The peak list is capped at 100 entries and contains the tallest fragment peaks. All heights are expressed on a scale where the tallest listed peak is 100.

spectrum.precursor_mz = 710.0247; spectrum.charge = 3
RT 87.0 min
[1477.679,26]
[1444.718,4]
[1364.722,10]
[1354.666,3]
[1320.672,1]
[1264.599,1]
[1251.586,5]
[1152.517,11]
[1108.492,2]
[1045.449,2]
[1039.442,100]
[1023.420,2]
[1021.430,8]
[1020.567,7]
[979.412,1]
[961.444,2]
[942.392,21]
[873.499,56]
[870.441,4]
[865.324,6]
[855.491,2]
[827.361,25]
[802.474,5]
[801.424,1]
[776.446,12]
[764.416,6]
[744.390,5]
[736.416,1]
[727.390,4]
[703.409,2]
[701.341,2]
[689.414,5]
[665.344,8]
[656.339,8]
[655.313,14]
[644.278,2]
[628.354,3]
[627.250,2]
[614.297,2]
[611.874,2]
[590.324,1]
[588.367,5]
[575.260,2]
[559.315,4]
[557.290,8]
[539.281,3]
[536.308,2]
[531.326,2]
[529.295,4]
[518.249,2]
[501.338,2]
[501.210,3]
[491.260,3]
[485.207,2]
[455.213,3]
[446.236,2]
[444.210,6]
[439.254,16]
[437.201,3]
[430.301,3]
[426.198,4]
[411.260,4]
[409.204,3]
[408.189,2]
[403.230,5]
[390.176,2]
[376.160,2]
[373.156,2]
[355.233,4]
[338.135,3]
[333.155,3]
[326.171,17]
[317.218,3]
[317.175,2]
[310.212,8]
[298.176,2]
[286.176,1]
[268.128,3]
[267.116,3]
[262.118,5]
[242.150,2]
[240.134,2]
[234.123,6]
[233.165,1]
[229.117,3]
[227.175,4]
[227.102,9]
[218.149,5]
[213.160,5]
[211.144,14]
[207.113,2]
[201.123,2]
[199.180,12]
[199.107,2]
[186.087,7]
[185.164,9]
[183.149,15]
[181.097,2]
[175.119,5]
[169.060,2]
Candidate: LIQGFGQGC(cam)M(ox)FPSTSALVAK
Certainty: 65%
Not ruled out: IIQGFGQGC(cam)M(ox)FPSTSALVAK [35%]
Leucine and isoleucine cannot be told apart here.
Measured neutral mass: 2127.052 Da
Annotated peaks, assuming the first: y9 873.50, y12-H2O++ 655.31, y8 776.45, a2 199.18, int(PSTSAL) 557.29, y10 1020.57, int(PSTSA) 444.21, y7 689.41, b7 744.39, y2 218.15, int(GFG) 262.12, y6 588.37, b2 227.18, b5 559.32, b3 355.23, y3 317.22, int(QGF) 333.16, y4 430.30, b9 961.44, int(QGFG) 390.18, y5 501.34, y2-NH3 201.12, a5 531.33, int(IQGF) 446.24, b10 1108.49, y9-H2O 855.49, b8 801.42, y6-NH3++ 286.18
Likely also present: IVPIVEPEVLPDGDHDLDR [z=3] - y1 175.12, b2 213.16, b3 310.21, y3 403.23, y7 827.36, y8 942.39, y9 1039.44, y10 1152.52, y11 1251.59, y13 1477.68

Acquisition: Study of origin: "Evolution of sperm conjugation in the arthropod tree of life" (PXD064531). Experimental condition: organism: Cuerna striata; material: spermatostyles (pooled from several males); extract: SDS-PAGE gel slice, in-gel tryptic digest; fraction: gel slice 4. enzyme=trypsin. Acquired on Orbitrap Fusion Lumos.